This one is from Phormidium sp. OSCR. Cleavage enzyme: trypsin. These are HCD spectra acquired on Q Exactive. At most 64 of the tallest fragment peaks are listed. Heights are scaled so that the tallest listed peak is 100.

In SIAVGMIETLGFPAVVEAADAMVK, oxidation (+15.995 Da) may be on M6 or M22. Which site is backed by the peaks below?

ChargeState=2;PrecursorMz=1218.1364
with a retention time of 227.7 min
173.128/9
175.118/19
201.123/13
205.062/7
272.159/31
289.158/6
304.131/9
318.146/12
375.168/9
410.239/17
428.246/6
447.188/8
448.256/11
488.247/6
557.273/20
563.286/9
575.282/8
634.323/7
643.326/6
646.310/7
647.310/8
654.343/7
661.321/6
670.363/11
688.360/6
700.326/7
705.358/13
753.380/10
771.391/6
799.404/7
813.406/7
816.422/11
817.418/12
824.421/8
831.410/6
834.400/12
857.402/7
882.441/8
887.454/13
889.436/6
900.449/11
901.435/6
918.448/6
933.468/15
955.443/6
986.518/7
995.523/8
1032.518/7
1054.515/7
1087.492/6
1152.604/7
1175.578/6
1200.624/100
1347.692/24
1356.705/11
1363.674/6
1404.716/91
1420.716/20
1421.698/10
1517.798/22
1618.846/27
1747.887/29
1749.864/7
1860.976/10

On the basis of y(12) at 1200.624, y(14) at 1404.716 and y(17) at 1747.887, the site that fits is M6, not M22. Localized to M6: SIAVGM[+15.9949]IETLGFPAVVEAADAMVK.

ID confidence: 99%
Labelled peaks: y(12) (1200.624) | y(14) (1404.716) | b(3) (272.159) | y(17) (1747.887) | y(16) (1618.846) | y(13) (1347.692) | y(15) (1517.798) | b(6)-H2O (557.273) | b(5)-H2O (410.239) | y(9) (933.468) | b(2) (201.123) | y(7) (705.358) | internal GM[+15.9949]I (318.146) | y(8) (834.400) | y(4) (448.256) | b(7)-H2O (670.363) | b(9)-H2O (900.449) | y(18) (1860.976) | internal AVGM[+15.9949] (375.168) | a(2) (173.128) | y(5) (563.286) | internal VGM[+15.9949] (304.131) | b(6) (575.282) | internal GM[+15.9949]IE (447.188) | b(8)-H2O (799.404) | y(6) (634.323) | internal GM[+15.9949] (205.062) | b(5) (428.246)